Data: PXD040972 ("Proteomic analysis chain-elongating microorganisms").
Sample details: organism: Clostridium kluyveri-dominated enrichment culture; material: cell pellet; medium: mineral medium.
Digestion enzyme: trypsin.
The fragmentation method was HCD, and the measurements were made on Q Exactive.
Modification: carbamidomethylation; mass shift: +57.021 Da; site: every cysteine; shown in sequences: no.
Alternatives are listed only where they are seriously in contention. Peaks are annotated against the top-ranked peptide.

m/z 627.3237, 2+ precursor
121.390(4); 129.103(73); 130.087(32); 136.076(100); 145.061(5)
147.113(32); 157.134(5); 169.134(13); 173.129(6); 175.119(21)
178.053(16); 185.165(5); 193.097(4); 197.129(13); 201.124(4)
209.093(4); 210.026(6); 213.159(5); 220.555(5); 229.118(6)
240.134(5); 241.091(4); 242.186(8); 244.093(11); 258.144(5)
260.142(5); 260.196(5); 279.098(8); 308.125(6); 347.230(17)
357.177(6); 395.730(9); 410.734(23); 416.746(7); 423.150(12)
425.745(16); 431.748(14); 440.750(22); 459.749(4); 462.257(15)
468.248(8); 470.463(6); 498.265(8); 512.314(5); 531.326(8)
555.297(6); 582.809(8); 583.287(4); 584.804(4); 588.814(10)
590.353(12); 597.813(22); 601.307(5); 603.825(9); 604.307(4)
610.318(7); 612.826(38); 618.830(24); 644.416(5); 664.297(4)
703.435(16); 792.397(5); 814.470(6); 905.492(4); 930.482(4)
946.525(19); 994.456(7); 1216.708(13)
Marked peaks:
136.076,imm(Y)
129.103,y1-H2O
130.087,y1-NH3
147.113,y1
946.525,y8
347.230,y3
703.435,y6
462.257,y4
423.150,b4
590.353,y5
242.186,y2-H2O
994.456,b9
814.470,y7-NH3
357.177,int. DQL
555.297,y9^2+
308.125,b3
792.397,b7
145.061,b2
260.196,y2
664.297,b6
Possible identities:
1. SGYDQLKDSLK	almost certain, 99%
Molecular formula: C54H88N14O20
Monoisotopic mass: 1252.6299 Da
Explained intensity: 46%
Bonds covered: 9 of 10
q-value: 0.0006